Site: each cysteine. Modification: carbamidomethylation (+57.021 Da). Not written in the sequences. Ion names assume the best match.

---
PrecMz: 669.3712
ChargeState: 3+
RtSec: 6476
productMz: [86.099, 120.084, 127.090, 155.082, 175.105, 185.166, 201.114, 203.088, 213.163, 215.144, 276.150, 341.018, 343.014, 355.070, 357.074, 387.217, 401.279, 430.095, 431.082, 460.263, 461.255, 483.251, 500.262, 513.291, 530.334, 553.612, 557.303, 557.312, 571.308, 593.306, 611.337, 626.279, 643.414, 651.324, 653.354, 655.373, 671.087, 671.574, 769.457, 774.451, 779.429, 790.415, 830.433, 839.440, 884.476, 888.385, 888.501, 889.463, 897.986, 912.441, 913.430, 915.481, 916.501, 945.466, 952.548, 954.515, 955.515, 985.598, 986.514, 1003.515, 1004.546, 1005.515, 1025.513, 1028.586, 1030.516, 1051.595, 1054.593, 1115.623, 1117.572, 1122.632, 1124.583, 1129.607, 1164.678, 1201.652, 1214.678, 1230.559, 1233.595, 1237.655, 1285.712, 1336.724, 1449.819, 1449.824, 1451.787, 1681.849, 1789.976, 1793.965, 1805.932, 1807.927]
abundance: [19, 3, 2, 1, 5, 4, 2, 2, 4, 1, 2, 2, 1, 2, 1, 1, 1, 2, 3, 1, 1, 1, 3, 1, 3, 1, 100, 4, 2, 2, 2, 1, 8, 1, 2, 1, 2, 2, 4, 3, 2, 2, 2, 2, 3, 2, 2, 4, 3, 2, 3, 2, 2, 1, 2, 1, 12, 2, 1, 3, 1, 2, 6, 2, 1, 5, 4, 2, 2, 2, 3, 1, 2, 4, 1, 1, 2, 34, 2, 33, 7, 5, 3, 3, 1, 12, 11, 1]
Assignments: y5 (557.30), y7 (769.46), y8 (884.48), y9 (955.52), y10 (1054.59), y11 (1201.65), y16 (1793.97), b2 (213.16), b9 (1051.60), b10 (1122.63), b11 (1237.66), b12 (1336.72), b13 (1449.82), b17 2+ (916.50), y6-NH3 (653.35), a2 (185.17), PG internal (155.08), imm L/I (86.10), imm F (120.08)
Peptide: VILDINHFVADVIPGLDR
Confidence: 99%
Modifications: none | Molecular formula: C92H148N24O26 | Error: -3.9 ppm | Share of listed intensity explained: 62% | Backbone bonds with an ion: 9 of 17
Apparently also in the isolation window: LSAEVADSDLDNMLEILR [z=3] - y4 (530.33), b6 (571.31), y5 (643.41), y6 (774.45), y7 (888.50)

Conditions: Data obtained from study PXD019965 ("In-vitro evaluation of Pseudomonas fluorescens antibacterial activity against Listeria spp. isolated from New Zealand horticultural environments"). Sample organism: Pseudomonas fluorescens. Conditions of this sample: material: cells; medium: BHI broth; time: 24 h growth; extract: whole-cell lysate, tryptic digest. Protein digestion was performed with trypsin. The measurements were made on TripleTOF 6600.